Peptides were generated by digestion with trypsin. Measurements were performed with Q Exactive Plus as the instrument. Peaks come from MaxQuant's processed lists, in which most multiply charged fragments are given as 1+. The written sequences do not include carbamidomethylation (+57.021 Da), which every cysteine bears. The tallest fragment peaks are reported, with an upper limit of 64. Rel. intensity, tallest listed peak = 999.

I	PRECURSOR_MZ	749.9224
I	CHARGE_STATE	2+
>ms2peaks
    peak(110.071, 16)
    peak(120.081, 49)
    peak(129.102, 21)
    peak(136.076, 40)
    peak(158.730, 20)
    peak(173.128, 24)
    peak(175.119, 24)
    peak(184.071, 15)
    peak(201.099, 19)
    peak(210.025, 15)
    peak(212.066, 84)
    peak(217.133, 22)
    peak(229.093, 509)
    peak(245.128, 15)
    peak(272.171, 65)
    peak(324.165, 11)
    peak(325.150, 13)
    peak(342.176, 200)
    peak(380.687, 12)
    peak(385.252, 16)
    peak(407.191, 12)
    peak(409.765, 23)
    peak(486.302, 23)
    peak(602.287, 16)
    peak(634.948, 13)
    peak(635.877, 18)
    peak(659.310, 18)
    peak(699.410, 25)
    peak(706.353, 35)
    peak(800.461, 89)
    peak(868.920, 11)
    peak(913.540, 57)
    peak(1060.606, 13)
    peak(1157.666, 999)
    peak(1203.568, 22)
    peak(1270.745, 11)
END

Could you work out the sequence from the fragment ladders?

A neutral mass of 1497.830 Da follows from the precursor at m/z 749.9224 with charge 2+.

The y-ion series, read from the C-terminus, with a start of 19.018 (water plus a proton):
y1 175.119: +156.101 = R
y2 272.171: +97.052 = P
y3 385.252: +113.081 = L/I
y4 486.302: +101.050 = T
y6 699.410: +213.108 = tentatively G + R, or N + V, order unknown
y7 800.461: +101.051 = T
y8 913.540: +113.079 = L/I
y9 1060.606: +147.066 = F
y10 1157.666: +97.060 = P
y11 1270.745: +113.079 = L/I
Remainder from the last y ion to MH+: 228.09 = tentatively D + L/I, or E + V, or M + P, or N + N, order unknown

b-ion series, N-terminus onward, starting at 1.007 (a proton):
b2 229.093: +228.086 = tentatively M + P, or N + N, order unknown
b3 342.176: +113.083 = L/I

Reading, N- to C-terminus: [228.086 Da]LPFLT[213.108 Da]TLPR (unresolved stretches are given as masses). Leu and Ile weigh the same, so both are written L.

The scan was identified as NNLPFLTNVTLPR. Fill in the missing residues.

- NN: calculated 228.086, observed 228.086
- NV: calculated 213.111, observed 213.108
The whole peptide comes to 1497.830 Da, against 1497.830 measured.

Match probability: 99%
Matched peaks: 120.081: Imm-F; 175.119: y1; 201.099: a2; 212.066: b2-17; 217.133: int PF-28; 229.093: b2; 245.128: int PF; 272.171: y2; 324.165: b3-18; 325.150: b3-17; 342.176: b3; 385.252: y3; 486.302: y4; 635.877: y11^2+; 699.410: y6; 800.461: y7; 913.540: y8; 1060.606: y9; 1157.666: y10; 1270.745: y11